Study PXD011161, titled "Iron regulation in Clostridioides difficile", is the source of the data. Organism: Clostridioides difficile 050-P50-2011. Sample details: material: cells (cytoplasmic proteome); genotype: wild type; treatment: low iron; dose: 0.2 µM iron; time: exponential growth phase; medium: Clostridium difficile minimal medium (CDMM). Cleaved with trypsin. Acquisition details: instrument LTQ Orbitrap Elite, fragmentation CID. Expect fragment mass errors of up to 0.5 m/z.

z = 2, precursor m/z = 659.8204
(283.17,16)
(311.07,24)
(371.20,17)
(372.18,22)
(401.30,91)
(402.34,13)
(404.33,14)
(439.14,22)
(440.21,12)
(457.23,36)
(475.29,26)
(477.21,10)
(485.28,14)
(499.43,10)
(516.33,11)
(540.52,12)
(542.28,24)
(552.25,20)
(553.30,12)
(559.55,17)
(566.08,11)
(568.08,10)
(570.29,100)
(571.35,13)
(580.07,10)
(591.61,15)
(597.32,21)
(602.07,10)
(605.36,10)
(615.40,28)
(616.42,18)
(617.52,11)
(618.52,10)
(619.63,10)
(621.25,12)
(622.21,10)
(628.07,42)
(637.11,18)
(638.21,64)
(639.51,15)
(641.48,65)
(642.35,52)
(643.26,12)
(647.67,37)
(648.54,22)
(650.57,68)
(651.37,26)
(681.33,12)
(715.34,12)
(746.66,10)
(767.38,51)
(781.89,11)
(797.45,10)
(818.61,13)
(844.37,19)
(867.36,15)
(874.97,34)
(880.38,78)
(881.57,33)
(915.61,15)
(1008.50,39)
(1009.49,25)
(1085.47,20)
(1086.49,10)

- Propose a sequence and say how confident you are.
  M[+15.9949]YQLEYAGLSK - very strong

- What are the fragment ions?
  {"y4": 404.33, "y5": 475.29, "y6": 638.21, "y7": 767.38, "y8": 880.38, "y9": 1008.50, "b2": 311.07, "b3": 439.14, "b4": 552.25, "b5": 681.33, "b6": 844.37, "b9": 1085.47, "a2": 283.17, "precursor-H2O 2+": 650.57, "y8 isotope": 881.57, "y9 isotope": 1009.49, "b9 isotope": 1086.49}

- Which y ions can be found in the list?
  y4, y5, y6, y7, y8 and y9.

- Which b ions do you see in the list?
  b2, b3, b4, b5, b6 and b9.

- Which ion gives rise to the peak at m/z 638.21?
  The peak at m/z 638.21 comes from y6, that is, the last 6 residues (YAGLSK), charge 1+.